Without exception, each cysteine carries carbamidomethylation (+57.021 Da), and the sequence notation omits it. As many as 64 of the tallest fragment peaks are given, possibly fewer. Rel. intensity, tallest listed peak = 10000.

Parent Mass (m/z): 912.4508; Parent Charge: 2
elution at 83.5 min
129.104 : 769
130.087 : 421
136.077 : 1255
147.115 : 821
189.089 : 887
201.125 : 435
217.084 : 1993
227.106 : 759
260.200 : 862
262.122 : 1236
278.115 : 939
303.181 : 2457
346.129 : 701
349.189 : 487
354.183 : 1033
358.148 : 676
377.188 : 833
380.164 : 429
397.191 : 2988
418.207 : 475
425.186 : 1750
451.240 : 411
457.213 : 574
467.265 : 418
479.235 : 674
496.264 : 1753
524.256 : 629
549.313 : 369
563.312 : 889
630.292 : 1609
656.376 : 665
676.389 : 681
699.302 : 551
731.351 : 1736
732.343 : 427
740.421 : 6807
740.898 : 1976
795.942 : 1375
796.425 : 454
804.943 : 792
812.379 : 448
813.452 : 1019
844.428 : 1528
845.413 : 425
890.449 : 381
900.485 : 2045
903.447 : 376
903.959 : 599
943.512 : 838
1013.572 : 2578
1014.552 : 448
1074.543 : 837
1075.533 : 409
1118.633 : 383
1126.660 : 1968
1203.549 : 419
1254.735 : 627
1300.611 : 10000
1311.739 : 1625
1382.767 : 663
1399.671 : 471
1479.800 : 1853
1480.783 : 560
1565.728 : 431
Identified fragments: imm Y 136.077; b3 262.122; int GGY 278.115; y2 303.181; int PEM 358.148; int GGYV 377.188; a4 397.191; y3 418.207; b4 425.186; int VPEM 457.213; a5 496.264; b5 524.256; y5 630.292; y6 731.351; b7-H2O 732.343; y7 844.428; p-H2O^2+ 903.447; y8 943.512; y9 1074.543; b10-H2O 1075.533; y11 1300.611
Shortlist:
1. FGGYVPEMVLTPDDQR 0.99
Elemental formula: C81H122N20O26S
Precursor error: +17.0 ppm
Cleavages seen: 10 of 15
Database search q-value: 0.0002
Protein: Methionine--tRNA ligase, cytoplasmic (MARS1, P56192)
Location: 665-680
Precursor neutral mass: 1822.887 Da
Specificity: one end was not made by the enzyme

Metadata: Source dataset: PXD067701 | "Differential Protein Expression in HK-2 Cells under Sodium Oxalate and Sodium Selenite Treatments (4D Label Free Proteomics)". Biological source: Homo sapiens. Digestion of the proteins employed trypsin. MS/MS on Q Exactive, fragmentation by HCD.